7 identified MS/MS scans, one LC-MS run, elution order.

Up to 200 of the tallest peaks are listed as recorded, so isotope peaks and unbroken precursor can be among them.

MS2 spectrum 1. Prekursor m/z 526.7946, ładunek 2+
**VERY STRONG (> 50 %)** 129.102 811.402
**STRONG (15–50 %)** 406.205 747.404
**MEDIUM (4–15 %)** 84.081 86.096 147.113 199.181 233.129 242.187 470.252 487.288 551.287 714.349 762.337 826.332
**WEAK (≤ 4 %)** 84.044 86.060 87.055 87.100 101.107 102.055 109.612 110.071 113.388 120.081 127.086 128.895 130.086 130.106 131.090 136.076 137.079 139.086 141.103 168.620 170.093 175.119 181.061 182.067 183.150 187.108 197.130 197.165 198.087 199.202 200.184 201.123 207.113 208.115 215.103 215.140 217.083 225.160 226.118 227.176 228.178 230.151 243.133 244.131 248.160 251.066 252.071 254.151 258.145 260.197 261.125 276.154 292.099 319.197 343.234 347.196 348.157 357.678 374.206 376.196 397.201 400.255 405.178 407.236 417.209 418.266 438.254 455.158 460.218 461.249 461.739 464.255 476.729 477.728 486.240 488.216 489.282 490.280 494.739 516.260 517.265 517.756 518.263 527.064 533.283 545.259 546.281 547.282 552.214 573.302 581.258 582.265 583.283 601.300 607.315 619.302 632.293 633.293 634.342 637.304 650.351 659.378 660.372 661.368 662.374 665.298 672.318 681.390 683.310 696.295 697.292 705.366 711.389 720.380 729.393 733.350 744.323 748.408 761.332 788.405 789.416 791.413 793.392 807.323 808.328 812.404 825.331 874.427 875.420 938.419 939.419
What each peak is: 147.113 y1 +K, 260.197 y2 +L, 407.236 y3 +M[Oxidation], 464.255 y4 +G, 551.287 y5 +S, 714.349 y6 +Y, 357.678 y6(2+), 811.402 y7 +P, 406.205 y7(2+), 470.252 y8(2+) +K, 242.187 b2 +LK, 793.392 b7, 397.201 b7(2+), 129.102 y1-H2O, 130.086 y1-NH3, 343.234 y3-CH4SO, 400.255 y4-CH4SO, 487.288 y5-CH4SO, 650.351 y6-CH4SO, 747.404 y7-CH4SO, 374.206 y7-CH4SO(2+), 438.254 y8-CH4SO(2+), 461.249 y8-H2O(2+), 461.739 y8-NH3(2+), 225.160 b2-NH3, 729.393 b7-CH4SO, 292.099 internal-SGM[Oxidation], 348.157 internal-PYS, 405.178 internal-PYSG, 455.158 internal-YSGM[Oxidation], 552.214 internal-PYSGM[Oxidation], 665.298 internal-PYSGM[Oxidation]L, 84.081 imm K-NH3, 86.096 imm L/I, 101.107 imm K, 136.076 imm Y, 87.100 imm L/I M+1, 130.106 y1-H2O M+1, 131.090 y1-NH3 M+1, 137.079 imm Y M+1, 748.408 y7-CH4SO M+1, 812.404 y7 M+1
Candidate sequences:
1. LKPYSGM[Oxidation]LK - 99%
PTMs: oxidation on M7 | Chemical formula: C48H81N11O13S | Bonds covered: 8 of 8 | Order not shown by the fragments: none
Likely also present: LLEDSM[Oxidation]AEK/2 at m/z 526.25, with 227.176 b2, 276.154 y2, 347.196 y3, 581.258 y5, 825.331 y7, 938.419 y8

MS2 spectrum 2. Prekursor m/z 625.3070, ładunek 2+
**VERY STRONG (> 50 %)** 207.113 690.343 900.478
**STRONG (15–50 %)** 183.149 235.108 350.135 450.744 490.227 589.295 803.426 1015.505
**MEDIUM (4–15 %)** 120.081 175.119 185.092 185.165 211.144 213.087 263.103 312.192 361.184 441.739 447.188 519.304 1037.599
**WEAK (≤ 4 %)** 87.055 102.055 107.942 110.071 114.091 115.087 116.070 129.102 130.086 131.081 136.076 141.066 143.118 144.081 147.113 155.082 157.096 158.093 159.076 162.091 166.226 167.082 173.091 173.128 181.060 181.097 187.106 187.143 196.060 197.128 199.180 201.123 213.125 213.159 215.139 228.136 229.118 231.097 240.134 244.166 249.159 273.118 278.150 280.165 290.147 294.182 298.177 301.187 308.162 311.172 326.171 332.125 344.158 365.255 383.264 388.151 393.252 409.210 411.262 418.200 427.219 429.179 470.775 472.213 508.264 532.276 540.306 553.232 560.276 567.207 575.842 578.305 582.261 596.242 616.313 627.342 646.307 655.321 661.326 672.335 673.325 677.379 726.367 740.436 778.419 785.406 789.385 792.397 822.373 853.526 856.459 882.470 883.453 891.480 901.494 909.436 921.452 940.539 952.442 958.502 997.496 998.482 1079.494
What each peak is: 175.119 y1 +R, 290.147 y2 +D, 361.184 y3 +A, 490.227 y4 +E, 589.295 y5 +V, 690.343 y6 +T, 803.426 y7 +I, 900.478 y8 +P, 450.744 y8(2+), 1015.505 y9 +D, 235.108 b2 +SF, 350.135 b3 +D, 447.188 b4 +P, 560.276 b5 +I, 661.326 b6 +T, 158.093 y1-NH3, 273.118 y2-NH3, 344.158 y3-NH3, 472.213 y4-H2O, 672.335 y6-H2O, 882.470 y8-H2O, 883.453 y8-NH3, 441.739 y8-H2O(2+), 997.496 y9-H2O, 998.482 y9-NH3, 332.125 b3-H2O, 429.179 b4-H2O, 207.113 a2, 532.276 a5, 173.128 internal-TV-CO, 183.149 internal-PI-CO, 185.092 internal-DP-CO, 187.143 internal-IT-CO, 197.128 internal-IT-H2O, 201.123 internal-TV, 211.144 internal-PI, 213.087 internal-DP, 215.139 internal-IT, 229.118 internal-VE, 263.103 internal-FD, 294.182 internal-PIT-H2O, 312.192 internal-PIT, 326.171 internal-DPI, 411.262 internal-PITV, 427.219 internal-DPIT, 540.306 internal-PITVE, 102.055 imm E, 120.081 imm F
Candidate sequences:
1. SFDPITVEADR - 99%
PTMs: none | Chemical formula: C54H84N14O20 | Bonds covered: 9 of 10 | Order not shown by the fragments: S1-F2

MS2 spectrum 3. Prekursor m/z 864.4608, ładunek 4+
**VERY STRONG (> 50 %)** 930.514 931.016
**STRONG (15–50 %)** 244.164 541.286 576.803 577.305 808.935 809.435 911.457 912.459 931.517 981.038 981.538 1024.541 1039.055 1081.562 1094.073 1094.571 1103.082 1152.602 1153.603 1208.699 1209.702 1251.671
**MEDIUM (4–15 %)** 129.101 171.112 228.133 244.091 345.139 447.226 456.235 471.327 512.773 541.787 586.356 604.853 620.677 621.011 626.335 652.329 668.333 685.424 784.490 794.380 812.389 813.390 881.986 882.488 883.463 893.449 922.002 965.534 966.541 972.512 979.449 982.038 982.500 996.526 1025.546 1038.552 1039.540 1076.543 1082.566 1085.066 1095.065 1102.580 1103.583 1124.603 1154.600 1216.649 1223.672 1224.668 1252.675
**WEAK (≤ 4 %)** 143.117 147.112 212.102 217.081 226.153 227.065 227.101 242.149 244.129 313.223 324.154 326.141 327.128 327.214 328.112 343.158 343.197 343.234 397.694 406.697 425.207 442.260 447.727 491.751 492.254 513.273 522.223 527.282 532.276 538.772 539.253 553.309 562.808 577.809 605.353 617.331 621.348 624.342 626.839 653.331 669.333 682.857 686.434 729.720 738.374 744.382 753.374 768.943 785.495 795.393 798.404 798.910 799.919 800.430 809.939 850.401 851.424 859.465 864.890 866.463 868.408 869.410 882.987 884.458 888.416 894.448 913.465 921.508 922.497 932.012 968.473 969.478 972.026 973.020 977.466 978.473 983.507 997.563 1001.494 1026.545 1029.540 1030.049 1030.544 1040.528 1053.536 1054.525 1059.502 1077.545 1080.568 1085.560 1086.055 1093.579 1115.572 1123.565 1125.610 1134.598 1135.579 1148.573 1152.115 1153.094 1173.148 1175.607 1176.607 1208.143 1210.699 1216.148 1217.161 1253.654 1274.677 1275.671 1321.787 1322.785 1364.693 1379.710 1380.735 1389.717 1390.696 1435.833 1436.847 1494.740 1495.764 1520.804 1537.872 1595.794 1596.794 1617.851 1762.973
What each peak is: 147.112 y1 +K, 244.164 y2 +P, 343.234 y3 +V, 471.327 y4 +K, 586.356 y5 +D, 685.424 y6 +V, 784.490 y7 +V, 1208.699 y11, 604.853 y11(2+), 1321.787 y12 +L, 1435.833 y13 +N, 768.943 y14(2+) +T, 1762.973 y16 +PE, 881.986 y16(2+), 930.514 y17(2+) +P, 620.677 y17(3+), 981.038 y18(2+) +T, 1038.552 y19(2+) +D, 1102.580 y20(2+) +Q, 1152.115 y21(2+) +V, 1216.148 y23(2+) +GA, 171.112 b2 +VA, 327.214 b3 +R, 553.309 b5 +PE, 668.333 b6 +D, 812.389 b8 +GS, 406.697 b8(2+), 911.457 b9 +V, 456.235 b9(2+), 1024.541 b10 +L, 512.773 b10(2+), 1081.562 b11 +G, 541.286 b11(2+), 1152.602 b12 +A, 576.803 b12(2+), 1251.671 b13 +V, 626.335 b13(2+), 1494.740 b15 +QD, 1595.794 b16 +T, 798.404 b16(2+), 129.101 y1-H2O, 226.153 y2-H2O, 921.508 y17-H2O(2+), 922.002 y17-NH3(2+), 972.026 y18-H2O(2+), 1029.540 y19-H2O(2+), 1093.579 y20-H2O(2+), 1094.073 y20-NH3(2+), 794.380 b8-H2O, 397.694 b8-H2O(2+), 893.449 b9-H2O, 447.226 b9-H2O(2+), 532.276 b11-H2O(2+), 1134.598 b12-H2O, 1135.579 b12-NH3, 617.331 b13-H2O(2+), 1001.494 b20-H2O(2+), 143.117 a2, 883.463 a9, 1124.603 a12, 1223.672 a13, 212.102 internal-PN, 217.081 internal-DT, 227.101 internal-PE, 228.133 internal-VQ, 242.149 internal-LGA, 244.091 internal-QD, 244.129 internal-DK, 324.154 internal-PPE, 327.128 internal-QDT-H2O, 343.197 internal-VDK, 345.139 internal-QDT, 652.329 internal-PPETNL, 447.727 b9-H2O(2+) M+1, 513.273 b10(2+) M+1, 541.787 b11(2+) M+1, 577.305 b12(2+) M+1, 577.809 b12(2+) M+2, 605.353 y11(2+) M+1, 621.011 y17(3+) M+1, 621.348 y17(3+) M+2, 626.839 b13(2+) M+1, 653.331 internal-PPETNL M+1, 669.333 b6 M+1, 686.434 y6 M+1, 785.495 y7 M+1, 798.910 b16(2+) M+1, 813.390 b8 M+1, 882.488 y16(2+) M+1, 882.987 y16(2+) M+2, 884.458 a9 M+1, 894.448 b9-H2O M+1, 912.459 b9 M+1, 913.465 b9 M+2, 922.497 y17-NH3(2+) M+1, 931.016 y17(2+) M+1, 931.517 y17(2+) M+2, 932.012 y17(2+) M+3, 981.538 y18(2+) M+1, 982.038 y18(2+) M+2, 1025.546 b10 M+1, 1026.545 b10 M+2, 1030.049 y19-H2O(2+) M+1, 1030.544 y19-H2O(2+) M+2, 1039.055 y19(2+) M+1, 1082.566 b11 M+1, 1094.571 y20-NH3(2+) M+1, 1095.065 y20-NH3(2+) M+2, 1103.082 y20(2+) M+1, 1103.583 y20(2+) M+2, 1125.610 a12 M+1, 1153.603 b12 M+1, 1154.600 b12 M+2, 1209.702 y11 M+1, 1210.699 y11 M+2, 1216.649 y23(2+) M+1, 1217.161 y23(2+) M+2, 1224.668 a13 M+1, 1252.675 b13 M+1, 1322.785 y12 M+1, 1436.847 y13 M+1, 1596.794 b16 M+1
Candidate sequences:
1. VARPEDGSVLGAVQDTPPETNLPNNVVVDKVPK - 99%
PTMs: none | Chemical formula: C150H248N42O51 | Bonds covered: 25 of 32 | Order not shown by the fragments: V1-A2, P4-E5, G7-S8, P18-E19, P23-V26

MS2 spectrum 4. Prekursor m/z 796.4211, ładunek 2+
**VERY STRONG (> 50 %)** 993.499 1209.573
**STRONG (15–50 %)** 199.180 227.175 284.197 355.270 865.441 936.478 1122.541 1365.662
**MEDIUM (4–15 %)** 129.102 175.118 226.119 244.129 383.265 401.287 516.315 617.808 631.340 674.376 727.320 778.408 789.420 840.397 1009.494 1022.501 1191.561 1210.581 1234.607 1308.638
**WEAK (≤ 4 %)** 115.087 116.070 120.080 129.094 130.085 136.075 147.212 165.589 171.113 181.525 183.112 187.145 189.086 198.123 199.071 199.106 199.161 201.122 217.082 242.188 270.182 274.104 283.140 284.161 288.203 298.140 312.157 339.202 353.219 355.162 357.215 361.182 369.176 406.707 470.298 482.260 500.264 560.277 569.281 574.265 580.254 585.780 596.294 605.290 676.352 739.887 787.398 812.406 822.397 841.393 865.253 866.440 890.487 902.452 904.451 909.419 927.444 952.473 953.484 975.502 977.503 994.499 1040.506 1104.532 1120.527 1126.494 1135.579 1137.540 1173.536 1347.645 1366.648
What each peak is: 175.118 y1 +R, 288.203 y2 +L, 401.287 y3 +I, 516.315 y4 +D, 631.340 y5 +D, 778.408 y6 +F, 865.441 y7 +S, 936.478 y8 +A, 993.499 y9 +G, 1122.541 y10 +E, 1209.573 y11 +S, 605.290 y11(2+), 1308.638 y12 +V, 1365.662 y13 +G, 227.175 b2 +LL, 284.197 b3 +G, 383.265 b4 +V, 470.298 b5 +S, 1191.561 b12, 1104.532 y10-H2O, 1347.645 y13-H2O, 1173.536 b12-H2O, 199.180 a2, 355.270 a4, 171.113 internal-LG, 189.086 internal-SE-CO, 199.071 internal-SE-H2O, 217.082 internal-SE, 226.119 internal-GVS-H2O, 244.129 internal-GVS, 270.182 internal-LGV, 274.104 internal-SEG, 357.215 internal-LGVS, 120.080 imm F, 866.440 y7 M+1, 994.499 y9 M+1, 1210.581 y11 M+1
Candidate sequences:
1. LLGVSEGASFDDILR - 99%
PTMs: none | Chemical formula: C70H114N18O24 | Bonds covered: 13 of 14 | Order not shown by the fragments: none
Likely also present: AANAHDFIISLPQGYDTLVGER/3 at m/z 796.41, with 361.182 y3, 727.320 b7, 840.397 b8, 952.473 y8, 953.484 b9, 1009.494 y9, 1234.607 y11

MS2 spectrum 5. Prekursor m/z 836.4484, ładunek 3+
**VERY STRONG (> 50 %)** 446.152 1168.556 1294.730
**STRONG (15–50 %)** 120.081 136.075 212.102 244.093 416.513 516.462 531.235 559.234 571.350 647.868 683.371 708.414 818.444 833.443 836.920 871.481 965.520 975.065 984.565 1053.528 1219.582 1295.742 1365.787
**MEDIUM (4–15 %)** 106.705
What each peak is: 571.350 y5, 708.414 y6 +H, 871.481 y7 +Y, 984.565 y8 +L, 1294.730 y11 +PNV, 647.868 y11(2+), 1365.787 y12 +A, 975.065 y18(2+), 446.152 b4, 559.234 b5 +I, 212.102 internal-PN, 244.093 internal-DQ, 136.075 imm Y, 1295.742 y11 M+1
Candidate sequences:
1. SDQDIIASAIQAPNVLYHPLVSR - 90%
PTMs: none | Chemical formula: C111H179N31O35 | Bonds covered: 8 of 22 | Order not shown by the fragments: S1-D4, I6-Q11, P13-V15, P19-R23

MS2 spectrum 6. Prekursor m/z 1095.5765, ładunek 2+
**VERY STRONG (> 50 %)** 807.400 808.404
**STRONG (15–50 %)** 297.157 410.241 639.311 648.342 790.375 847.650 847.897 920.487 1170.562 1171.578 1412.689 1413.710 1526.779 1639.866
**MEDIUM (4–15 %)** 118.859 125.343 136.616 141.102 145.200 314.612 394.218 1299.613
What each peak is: 639.311 y5, 807.400 y7 +PA, 920.487 y8 +I, 1170.562 y10 +SY, 1299.613 y11 +E, 1412.689 y12 +L, 790.375 y7-NH3, 648.342 b7-NH3, 141.102 a2, 297.157 internal-PAQ, 410.241 internal-PAQL, 808.404 y7 M+1
Candidate sequences:
1. APSPAQLILESYIPAYNTNK - 90%
PTMs: none | Chemical formula: C100H156N24O31 | Bonds covered: 6 of 19 | Order not shown by the fragments: A1-I8, S11-Y12, P14-A15, Y16-K20

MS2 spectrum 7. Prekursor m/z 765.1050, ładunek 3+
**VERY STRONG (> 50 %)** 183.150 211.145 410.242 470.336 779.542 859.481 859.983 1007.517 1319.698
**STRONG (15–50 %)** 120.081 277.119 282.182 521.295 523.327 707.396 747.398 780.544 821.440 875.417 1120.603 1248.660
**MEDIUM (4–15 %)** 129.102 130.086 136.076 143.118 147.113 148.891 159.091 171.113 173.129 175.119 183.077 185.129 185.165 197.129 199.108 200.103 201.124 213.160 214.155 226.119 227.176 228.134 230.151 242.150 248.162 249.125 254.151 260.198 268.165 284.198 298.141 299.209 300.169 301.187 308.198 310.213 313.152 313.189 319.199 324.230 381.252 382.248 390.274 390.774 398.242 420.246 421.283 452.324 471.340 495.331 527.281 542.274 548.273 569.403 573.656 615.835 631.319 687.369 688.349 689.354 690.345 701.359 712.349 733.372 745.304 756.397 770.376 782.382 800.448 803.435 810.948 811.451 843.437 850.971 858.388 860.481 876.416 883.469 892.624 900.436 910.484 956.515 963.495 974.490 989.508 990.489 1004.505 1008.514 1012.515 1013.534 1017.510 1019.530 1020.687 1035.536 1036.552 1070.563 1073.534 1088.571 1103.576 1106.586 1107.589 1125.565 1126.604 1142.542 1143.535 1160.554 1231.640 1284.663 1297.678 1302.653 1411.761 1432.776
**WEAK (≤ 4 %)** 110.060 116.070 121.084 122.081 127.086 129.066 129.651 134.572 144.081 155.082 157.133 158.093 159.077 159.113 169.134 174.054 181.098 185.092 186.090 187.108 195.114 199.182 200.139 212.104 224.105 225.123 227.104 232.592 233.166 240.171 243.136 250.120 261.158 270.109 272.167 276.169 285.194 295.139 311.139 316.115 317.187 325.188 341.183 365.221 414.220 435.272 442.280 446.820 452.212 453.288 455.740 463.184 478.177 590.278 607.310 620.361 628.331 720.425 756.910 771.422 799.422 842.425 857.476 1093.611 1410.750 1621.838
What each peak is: 147.113 y1 +K, 260.198 y2 +I, 470.336 y4 +PL, 569.403 y5 +V, 779.542 y7 +PL, 390.274 y7(2+), 892.624 y8 +L, 446.820 y8(2+), 1020.687 y9 +Q, 213.160 b2 +LV, 284.198 b3 +A, 398.242 b4 +N, 712.349 b7 +PGC[Carbamidomethyl], 875.417 b8 +Y, 1160.554 b11 +PTS, 129.102 y1-H2O, 130.086 y1-NH3, 452.324 y4-H2O, 858.388 b8-NH3, 1142.542 b11-H2O, 185.165 a2, 136.076 imm Y, 390.774 y7(2+) M+1, 471.340 y4 M+1, 780.544 y7 M+1, 876.416 b8 M+1
Candidate sequences:
1. LVANPGC[Carbamidomethyl]YPTSIQLPLVPLIK - 99%
PTMs: carbamidomethylation on C7 | Chemical formula: C107H177N25O28S | Bonds covered: 13 of 20 | Order not shown by the fragments: L1-V2, P5-C7, P9-S11, P15-L16, P18-L19

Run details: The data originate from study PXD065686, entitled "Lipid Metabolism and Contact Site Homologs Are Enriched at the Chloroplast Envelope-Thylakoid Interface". Derived from Lathyrus oleraceus. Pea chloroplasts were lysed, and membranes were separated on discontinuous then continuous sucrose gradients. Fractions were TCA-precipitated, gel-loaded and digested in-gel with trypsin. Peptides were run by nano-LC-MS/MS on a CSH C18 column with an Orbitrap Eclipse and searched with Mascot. Sample conditions: material: chloroplast membrane fraction; extract: sucrose gradient membrane fraction, in-gel tryptic digest. Digestion protease: trypsin. Source instrument: Orbitrap Eclipse.